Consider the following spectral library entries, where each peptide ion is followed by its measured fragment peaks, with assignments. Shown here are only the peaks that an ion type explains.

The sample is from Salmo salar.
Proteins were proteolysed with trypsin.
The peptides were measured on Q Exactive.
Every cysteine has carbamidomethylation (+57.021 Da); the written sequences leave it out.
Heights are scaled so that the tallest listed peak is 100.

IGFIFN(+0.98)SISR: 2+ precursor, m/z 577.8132
- 1041.538 | 25 (y9)
- 984.513 | 3 (y8)
- 837.446 | 29 (y7)
- 724.361 | 100 (y6)
- 707.338 | 5 (y6-17)
- 706.348 | 3 (y6-18)
- 560.268 | 9 (y5-17)
- 462.267 | 86 (y4)
- 318.181 | 41 (b3)
- 316.150 | 5 (N(+0.98)SI internal)
- 201.123 | 62 (SI internal)
- 173.128 | 53 (SI-28 internal)
- 171.112 | 15 (b2)
Confidence: 99%